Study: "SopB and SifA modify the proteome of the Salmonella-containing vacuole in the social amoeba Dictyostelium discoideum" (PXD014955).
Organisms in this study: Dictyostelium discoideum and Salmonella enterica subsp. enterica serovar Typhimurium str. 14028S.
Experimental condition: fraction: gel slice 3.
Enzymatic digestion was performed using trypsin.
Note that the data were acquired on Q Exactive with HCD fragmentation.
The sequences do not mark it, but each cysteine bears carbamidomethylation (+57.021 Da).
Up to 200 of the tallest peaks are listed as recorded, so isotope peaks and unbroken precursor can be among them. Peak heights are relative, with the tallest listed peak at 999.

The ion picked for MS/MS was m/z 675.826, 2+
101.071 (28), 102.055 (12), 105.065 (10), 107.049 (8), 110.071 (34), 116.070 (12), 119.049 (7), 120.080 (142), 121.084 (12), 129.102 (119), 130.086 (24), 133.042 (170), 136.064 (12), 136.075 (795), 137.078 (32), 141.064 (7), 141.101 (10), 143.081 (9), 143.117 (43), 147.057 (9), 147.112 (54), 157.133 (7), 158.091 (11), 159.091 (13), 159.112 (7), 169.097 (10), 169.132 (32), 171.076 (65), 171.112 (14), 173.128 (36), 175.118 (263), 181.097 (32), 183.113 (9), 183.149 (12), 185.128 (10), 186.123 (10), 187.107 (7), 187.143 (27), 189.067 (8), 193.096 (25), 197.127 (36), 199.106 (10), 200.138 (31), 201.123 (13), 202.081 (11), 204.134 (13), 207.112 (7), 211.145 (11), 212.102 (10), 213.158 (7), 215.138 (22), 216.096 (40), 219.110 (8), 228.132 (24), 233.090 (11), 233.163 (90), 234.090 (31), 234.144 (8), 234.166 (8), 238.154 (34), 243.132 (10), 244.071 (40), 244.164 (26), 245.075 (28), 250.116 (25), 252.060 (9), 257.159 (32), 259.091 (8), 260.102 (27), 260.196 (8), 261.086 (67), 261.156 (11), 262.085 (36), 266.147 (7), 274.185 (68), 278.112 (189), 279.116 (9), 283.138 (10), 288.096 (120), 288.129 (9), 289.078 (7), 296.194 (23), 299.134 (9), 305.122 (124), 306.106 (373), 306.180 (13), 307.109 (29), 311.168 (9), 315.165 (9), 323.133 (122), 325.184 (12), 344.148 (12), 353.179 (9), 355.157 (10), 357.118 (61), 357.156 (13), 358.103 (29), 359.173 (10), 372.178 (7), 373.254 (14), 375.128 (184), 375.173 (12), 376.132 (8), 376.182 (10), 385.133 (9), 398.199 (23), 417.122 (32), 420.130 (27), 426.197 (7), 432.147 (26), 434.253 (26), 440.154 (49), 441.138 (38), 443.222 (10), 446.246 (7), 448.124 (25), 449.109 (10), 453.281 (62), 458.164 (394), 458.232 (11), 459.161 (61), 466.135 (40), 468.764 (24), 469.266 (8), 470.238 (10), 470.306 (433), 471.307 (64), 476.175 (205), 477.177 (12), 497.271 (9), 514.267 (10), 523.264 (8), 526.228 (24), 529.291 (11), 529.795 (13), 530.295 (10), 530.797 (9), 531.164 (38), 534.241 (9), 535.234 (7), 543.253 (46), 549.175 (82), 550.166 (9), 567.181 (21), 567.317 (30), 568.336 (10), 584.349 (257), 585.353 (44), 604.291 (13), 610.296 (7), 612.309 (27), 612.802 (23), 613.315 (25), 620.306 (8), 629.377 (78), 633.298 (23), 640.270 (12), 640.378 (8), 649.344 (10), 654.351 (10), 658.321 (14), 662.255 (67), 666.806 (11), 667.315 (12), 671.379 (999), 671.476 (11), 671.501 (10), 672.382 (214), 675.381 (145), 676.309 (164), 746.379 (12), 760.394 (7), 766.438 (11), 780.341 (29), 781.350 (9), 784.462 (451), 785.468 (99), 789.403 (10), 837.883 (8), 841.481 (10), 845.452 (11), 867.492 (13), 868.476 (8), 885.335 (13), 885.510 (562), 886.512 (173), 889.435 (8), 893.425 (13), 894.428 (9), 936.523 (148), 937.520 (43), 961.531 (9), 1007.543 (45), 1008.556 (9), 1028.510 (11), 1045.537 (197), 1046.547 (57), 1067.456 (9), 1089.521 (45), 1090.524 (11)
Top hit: (fo)-NYCTISNPVVR
Match confidence: 90%
Next best: none
Mods: formylation on the N-terminus
Formula: C57H91N17O19S
Theoretical neutral mass: 1349.6398 Da
Matched intensity: 61%
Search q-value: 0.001
Protein match: Major vault protein alpha (mvpA, P34118)
Location: 57-67
Precursor neutral mass: 1349.637 Da
Stretches of unproven order: N1-Y2
Labelled peaks: Imm-C(cam) 133.04, Imm-Y 136.08, Imm-Y iso1 137.08, y1-17 158.09, internal-PV-28 169.13, internal-IS-28 173.13, y1 175.12, internal-IS-18 183.11, internal-TI-28 187.14, internal-PV 197.13, internal-IS 201.12, internal-SN 202.08, internal-NP 212.10, internal-TI 215.14, internal-CT-28 234.09, internal-CT-18 244.07, y2-17 257.16, internal-CT 262.09, y2 274.19, a2 278.11, a2 iso1 279.12, b2-18 288.10, b2-17 289.08, internal-PVV 296.19, internal-SNP 299.13, b2 306.11, b2 iso1 307.11, internal-NPV 311.17, internal-ISN 315.17, y3 373.25, internal-SNPV 398.20, y8-18^2 434.25, b3-18 448.12, b3-17 449.11, y4-17 453.28, b3 466.14, y4 470.31, y4 iso1 471.31, y9-18^2 514.27, b4-18 549.18, b4 567.18, y5-17 567.32, y5 584.35, y5 iso1 585.35, y6-17 654.35, b5-18 662.26, parent-17^2 667.32, y6 671.38, y6 iso1 672.38, y7 784.46, y7 iso1 785.47, y8-18 867.49, y8-17 868.48, y8 885.51, y8 iso1 886.51, y9-17 1028.51, y9 1045.54, y9 iso1 1046.55